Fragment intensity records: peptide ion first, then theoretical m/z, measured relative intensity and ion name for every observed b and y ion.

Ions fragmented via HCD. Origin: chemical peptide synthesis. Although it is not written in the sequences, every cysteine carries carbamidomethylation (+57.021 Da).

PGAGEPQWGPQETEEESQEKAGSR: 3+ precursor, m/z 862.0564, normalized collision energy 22
m/z=155.08 | I=3 | assignment=b2;
m/z=175.12 | I=2 | assignment=y1;
m/z=226.12 | I=12 | assignment=b3;
m/z=259.66 | I=2 | assignment=y5(2+);
m/z=283.14 | I=5 | assignment=b4;
m/z=319.17 | I=5 | assignment=y3;
m/z=390.21 | I=6 | assignment=y4;
m/z=412.18 | I=94 | assignment=b5;
m/z=431.72 | I=9 | assignment=y8(2+);
m/z=496.24 | I=6 | assignment=y9(2+);
m/z=509.24 | I=2 | assignment=b6;
m/z=518.30 | I=7 | assignment=y5;
m/z=560.77 | I=7 | assignment=y10(2+);
m/z=625.29 | I=3 | assignment=y11(2+);
m/z=637.29 | I=10 | assignment=b7;
m/z=647.35 | I=5 | assignment=y6;
m/z=675.81 | I=3 | assignment=y12(2+);
m/z=823.37 | I=21 | assignment=b8;
m/z=852.89 | I=12 | assignment=y15(2+);
m/z=880.39 | I=6 | assignment=b9;
m/z=881.40 | I=41 | assignment=y16(2+);
m/z=974.44 | I=14 | assignment=y17(2+);
m/z=991.48 | I=3 | assignment=y9;
m/z=1038.47 | I=3 | assignment=y18(2+);
m/z=1086.99 | I=100 | assignment=y19(2+);
m/z=1120.52 | I=2 | assignment=y10;
m/z=1133.50 | I=3 | assignment=b21(2+);
m/z=1215.54 | I=3 | assignment=y22(2+);
m/z=1234.55 | I=2 | assignment=b12;
m/z=1244.05 | I=3 | assignment=y23(2+);
m/z=1249.57 | I=3 | assignment=y11

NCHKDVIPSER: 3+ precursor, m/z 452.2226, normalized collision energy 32
m/z=175.12 | I=10 | assignment=y1;
m/z=244.63 | I=20 | assignment=y4(2+);
m/z=301.17 | I=1 | assignment=y5(2+);
m/z=304.16 | I=2 | assignment=y2;
m/z=328.13 | I=7 | assignment=b5(2+);
m/z=377.67 | I=9 | assignment=b6(2+);
m/z=391.19 | I=15 | assignment=y3;
m/z=412.14 | I=3 | assignment=b3;
m/z=434.21 | I=3 | assignment=b7(2+);
m/z=488.25 | I=100 | assignment=y4;
m/z=540.23 | I=2 | assignment=b4;
m/z=540.79 | I=1 | assignment=y9(2+);
m/z=601.33 | I=4 | assignment=y5;
m/z=620.81 | I=1 | assignment=y10(2+);
m/z=655.26 | I=10 | assignment=b5;
m/z=700.40 | I=2 | assignment=y6;
m/z=754.33 | I=12 | assignment=b6;
m/z=815.43 | I=4 | assignment=y7;
m/z=867.41 | I=1 | assignment=b7

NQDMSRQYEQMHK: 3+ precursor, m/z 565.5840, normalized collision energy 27
m/z=147.11 | I=7 | assignment=y1;
m/z=243.11 | I=16 | assignment=b2;
m/z=284.17 | I=4 | assignment=y2;
m/z=358.14 | I=4 | assignment=b3;
m/z=415.21 | I=1 | assignment=y3;
m/z=418.19 | I=1 | assignment=y6(2+);
m/z=512.22 | I=1 | assignment=b8(2+);
m/z=543.27 | I=4 | assignment=y4;
m/z=603.79 | I=14 | assignment=y9(2+);
m/z=640.77 | I=1 | assignment=b10(2+);
m/z=669.31 | I=25 | assignment=y10(2+);
m/z=672.31 | I=6 | assignment=y5;
m/z=726.82 | I=100 | assignment=y11(2+);
m/z=790.85 | I=7 | assignment=y12(2+);
m/z=835.38 | I=3 | assignment=y6

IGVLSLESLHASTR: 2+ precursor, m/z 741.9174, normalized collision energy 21
m/z=171.11 | I=8 | assignment=b2;
m/z=175.12 | I=14 | assignment=y1;
m/z=270.18 | I=40 | assignment=b3;
m/z=363.20 | I=36 | assignment=y3;
m/z=383.27 | I=24 | assignment=b4;
m/z=434.24 | I=45 | assignment=y4;
m/z=470.30 | I=22 | assignment=b5;
m/z=550.79 | I=19 | assignment=y10(2+);
m/z=571.29 | I=69 | assignment=y5;
m/z=583.38 | I=25 | assignment=b6;
m/z=607.33 | I=100 | assignment=y11(2+);
m/z=656.86 | I=26 | assignment=y12(2+);
m/z=684.38 | I=15 | assignment=y6;
m/z=685.38 | I=38 | assignment=y13(2+);
m/z=712.42 | I=20 | assignment=b7;
m/z=771.41 | I=67 | assignment=y7;
m/z=799.46 | I=7 | assignment=b8;
m/z=900.45 | I=84 | assignment=y8;
m/z=912.54 | I=15 | assignment=b9;
m/z=1013.54 | I=54 | assignment=y9;
m/z=1049.60 | I=34 | assignment=b10;
m/z=1100.57 | I=92 | assignment=y10;
m/z=1120.64 | I=28 | assignment=b11;
m/z=1213.65 | I=22 | assignment=y11;
m/z=1308.72 | I=7 | assignment=b13

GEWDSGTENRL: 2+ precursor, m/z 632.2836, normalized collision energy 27
m/z=132.10 | I=1 | assignment=y1;
m/z=187.07 | I=19 | assignment=b2;
m/z=288.20 | I=4 | assignment=y2;
m/z=373.15 | I=11 | assignment=b3;
m/z=402.25 | I=14 | assignment=y3;
m/z=488.18 | I=10 | assignment=b4;
m/z=531.29 | I=12 | assignment=y4;
m/z=539.25 | I=37 | assignment=y9(2+);
m/z=566.74 | I=2 | assignment=b10(2+);
m/z=575.21 | I=9 | assignment=b5;
m/z=603.77 | I=1 | assignment=y10(2+);
m/z=632.34 | I=24 | assignment=y5;
m/z=689.36 | I=60 | assignment=y6;
m/z=733.28 | I=2 | assignment=b7;
m/z=776.39 | I=100 | assignment=y7;
m/z=862.32 | I=1 | assignment=b8;
m/z=891.42 | I=96 | assignment=y8;
m/z=1077.50 | I=33 | assignment=y9

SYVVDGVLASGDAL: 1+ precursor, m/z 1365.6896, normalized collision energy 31
m/z=251.10 | I=50 | assignment=b2;
m/z=350.17 | I=100 | assignment=b3;
m/z=449.24 | I=25 | assignment=b4;
m/z=462.22 | I=29 | assignment=y5;
m/z=533.26 | I=21 | assignment=y6;
m/z=564.27 | I=25 | assignment=b5;
m/z=621.29 | I=96 | assignment=b6;
m/z=646.34 | I=20 | assignment=y7;
m/z=720.36 | I=58 | assignment=b7;
m/z=833.44 | I=27 | assignment=b8;
m/z=904.48 | I=17 | assignment=b9

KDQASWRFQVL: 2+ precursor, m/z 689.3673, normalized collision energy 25
m/z=132.10 | I=4 | assignment=y1;
m/z=231.17 | I=9 | assignment=y2;
m/z=244.13 | I=18 | assignment=b2;
m/z=372.19 | I=5 | assignment=b3;
m/z=443.22 | I=8 | assignment=b4;
m/z=510.26 | I=4 | assignment=b8(2+);
m/z=530.26 | I=4 | assignment=b5;
m/z=574.29 | I=64 | assignment=b9(2+);
m/z=623.82 | I=100 | assignment=b10(2+);
m/z=662.40 | I=8 | assignment=y5;
m/z=848.48 | I=16 | assignment=y6;
m/z=872.44 | I=6 | assignment=b7;
m/z=935.51 | I=32 | assignment=y7;
m/z=1006.55 | I=22 | assignment=y8;
m/z=1019.51 | I=7 | assignment=b8;
m/z=1134.61 | I=25 | assignment=y9;
m/z=1147.56 | I=4 | assignment=b9;
m/z=1249.63 | I=36 | assignment=y10

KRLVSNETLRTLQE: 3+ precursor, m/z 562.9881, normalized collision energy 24
m/z=148.06 | I=42 | assignment=y1;
m/z=276.12 | I=13 | assignment=y2;
m/z=349.72 | I=4 | assignment=b6(2+);
m/z=389.20 | I=2 | assignment=y3;
m/z=414.24 | I=25 | assignment=b7(2+);
m/z=430.75 | I=2 | assignment=y7(2+);
m/z=464.76 | I=19 | assignment=b8(2+);
m/z=490.25 | I=1 | assignment=y4;
m/z=495.27 | I=1 | assignment=y8(2+);
m/z=497.36 | I=3 | assignment=b4;
m/z=521.31 | I=7 | assignment=b9(2+);
m/z=584.39 | I=2 | assignment=b5;
m/z=595.80 | I=1 | assignment=y10(2+);
m/z=599.36 | I=11 | assignment=b10(2+);
m/z=646.35 | I=12 | assignment=y5;
m/z=649.88 | I=9 | assignment=b11(2+);
m/z=698.43 | I=13 | assignment=b6;
m/z=706.42 | I=83 | assignment=b12(2+);
m/z=759.44 | I=17 | assignment=y6;
m/z=770.45 | I=100 | assignment=b13(2+);
m/z=779.93 | I=2 | assignment=y13(2+);
m/z=827.47 | I=6 | assignment=b7;
m/z=860.48 | I=17 | assignment=y7;
m/z=928.52 | I=1 | assignment=b8;
m/z=989.53 | I=3 | assignment=y8;
m/z=1103.57 | I=1 | assignment=y9

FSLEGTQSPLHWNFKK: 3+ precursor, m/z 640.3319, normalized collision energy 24
m/z=147.11 | I=12 | assignment=y1;
m/z=235.11 | I=50 | assignment=b2;
m/z=348.19 | I=4 | assignment=b3;
m/z=477.23 | I=11 | assignment=b4;
m/z=642.85 | I=5 | assignment=y10(2+);
m/z=693.37 | I=11 | assignment=y11(2+);
m/z=721.88 | I=98 | assignment=y12(2+);
m/z=786.40 | I=100 | assignment=y13(2+);
m/z=842.94 | I=93 | assignment=y14(2+);
m/z=859.46 | I=6 | assignment=y6;
m/z=886.46 | I=57 | assignment=y15(2+)

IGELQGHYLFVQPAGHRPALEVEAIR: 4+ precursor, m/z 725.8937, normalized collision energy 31
m/z=171.11 | I=5 | assignment=b2;
m/z=175.12 | I=4 | assignment=y1;
m/z=288.20 | I=1 | assignment=y2;
m/z=294.18 | I=1 | assignment=y5(2+);
m/z=300.16 | I=7 | assignment=b3;
m/z=359.24 | I=3 | assignment=y3;
m/z=368.19 | I=1 | assignment=b7(2+);
m/z=413.24 | I=2 | assignment=b4;
m/z=430.91 | I=1 | assignment=y11(3+);
m/z=449.72 | I=3 | assignment=b8(2+);
m/z=449.92 | I=1 | assignment=y12(3+);
m/z=473.60 | I=1 | assignment=y13(3+);
m/z=488.28 | I=1 | assignment=y4;
m/z=499.29 | I=1 | assignment=y9(2+);
m/z=505.95 | I=17 | assignment=y14(3+);
m/z=541.30 | I=1 | assignment=b5;
m/z=577.34 | I=1 | assignment=y10(2+);
m/z=579.80 | I=5 | assignment=b10(2+);
m/z=587.35 | I=2 | assignment=y5;
m/z=629.33 | I=1 | assignment=b11(2+);
m/z=630.68 | I=1 | assignment=y17(3+);
m/z=635.34 | I=1 | assignment=b17(3+);
m/z=645.87 | I=2 | assignment=y11(2+);
m/z=674.38 | I=8 | assignment=y12(2+);
m/z=691.37 | I=1 | assignment=b19(3+);
m/z=693.36 | I=1 | assignment=b12(2+);
m/z=709.90 | I=8 | assignment=y13(2+);
m/z=716.39 | I=1 | assignment=y6;
m/z=735.38 | I=2 | assignment=b7;
m/z=758.42 | I=100 | assignment=y14(2+);
m/z=768.42 | I=1 | assignment=y20(3+);
m/z=777.41 | I=1 | assignment=b14(2+);
m/z=787.43 | I=2 | assignment=y21(3+);
m/z=805.92 | I=1 | assignment=b15(2+);
m/z=822.45 | I=13 | assignment=y15(2+);
m/z=830.11 | I=1 | assignment=y22(3+);
m/z=867.81 | I=2 | assignment=y23(3+);
m/z=871.99 | I=5 | assignment=y16(2+);
m/z=898.44 | I=5 | assignment=b8;
m/z=910.82 | I=1 | assignment=y24(3+);
m/z=929.83 | I=7 | assignment=y25(3+);
m/z=945.52 | I=5 | assignment=y17(2+);
m/z=997.57 | I=2 | assignment=y9;
m/z=1002.06 | I=2 | assignment=y18(2+);
m/z=1011.53 | I=6 | assignment=b9;
m/z=1083.59 | I=2 | assignment=y19(2+);
m/z=1157.61 | I=1 | assignment=b21(2+);
m/z=1158.59 | I=8 | assignment=b10;
m/z=1180.63 | I=1 | assignment=y21(2+);
m/z=1257.66 | I=5 | assignment=b11;
m/z=1385.72 | I=2 | assignment=b12

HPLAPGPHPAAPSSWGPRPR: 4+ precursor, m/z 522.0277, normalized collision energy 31
m/z=175.12 | I=1 | assignment=y1;
m/z=235.12 | I=19 | assignment=b2;
m/z=263.17 | I=1 | assignment=y4(2+);
m/z=272.17 | I=2 | assignment=y2;
m/z=287.16 | I=1 | assignment=b6(2+);
m/z=291.68 | I=1 | assignment=y5(2+);
m/z=335.69 | I=3 | assignment=b7(2+);
m/z=347.19 | I=1 | assignment=y9(3+);
m/z=348.20 | I=1 | assignment=b3;
m/z=384.72 | I=1 | assignment=y6(2+);
m/z=404.22 | I=13 | assignment=b8(2+);
m/z=419.24 | I=4 | assignment=b4;
m/z=426.89 | I=26 | assignment=y12(3+);
m/z=428.23 | I=1 | assignment=y7(2+);
m/z=452.74 | I=1 | assignment=b9(2+);
m/z=471.75 | I=1 | assignment=y8(2+);
m/z=472.58 | I=2 | assignment=y13(3+);
m/z=488.26 | I=14 | assignment=b10(2+);
m/z=504.93 | I=2 | assignment=y14(3+);
m/z=520.28 | I=20 | assignment=y9(2+);
m/z=523.78 | I=1 | assignment=b11(2+);
m/z=523.94 | I=4 | assignment=y15(3+);
m/z=525.33 | I=1 | assignment=y4;
m/z=555.79 | I=17 | assignment=y10(2+);
m/z=556.29 | I=72 | assignment=y16(3+);
m/z=573.31 | I=16 | assignment=b6;
m/z=579.97 | I=31 | assignment=y17(3+);
m/z=582.35 | I=1 | assignment=y5;
m/z=591.31 | I=16 | assignment=y11(2+);
m/z=605.31 | I=1 | assignment=b18(3+);
m/z=615.82 | I=1 | assignment=b13(2+);
m/z=617.66 | I=12 | assignment=y18(3+);
m/z=639.84 | I=100 | assignment=y12(2+);
m/z=650.01 | I=37 | assignment=y19(3+);
m/z=659.34 | I=1 | assignment=b14(2+);
m/z=670.37 | I=7 | assignment=b7;
m/z=708.37 | I=3 | assignment=y13(2+);
m/z=756.89 | I=3 | assignment=y14(2+);
m/z=785.41 | I=3 | assignment=y15(2+);
m/z=807.43 | I=4 | assignment=b8;
m/z=833.93 | I=15 | assignment=y16(2+);
m/z=869.45 | I=4 | assignment=y17(2+);
m/z=925.99 | I=1 | assignment=y18(2+);
m/z=1039.54 | I=1 | assignment=y9

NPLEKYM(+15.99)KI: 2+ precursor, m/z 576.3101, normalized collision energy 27
m/z=132.10 | I=6 | assignment=y1;
m/z=212.10 | I=12 | assignment=b2;
m/z=260.20 | I=20 | assignment=y2;
m/z=325.19 | I=23 | assignment=b3;
m/z=407.23 | I=8 | assignment=y3;
m/z=454.23 | I=20 | assignment=b4;
m/z=470.76 | I=16 | assignment=y7(2+);
m/z=510.76 | I=29 | assignment=b8(2+);
m/z=519.29 | I=100 | assignment=y8(2+);
m/z=570.30 | I=16 | assignment=y4;
m/z=698.39 | I=19 | assignment=y5;
m/z=745.39 | I=5 | assignment=b6;
m/z=827.43 | I=37 | assignment=y6;
m/z=892.42 | I=11 | assignment=b7;
m/z=940.52 | I=24 | assignment=y7;
m/z=1037.57 | I=4 | assignment=y8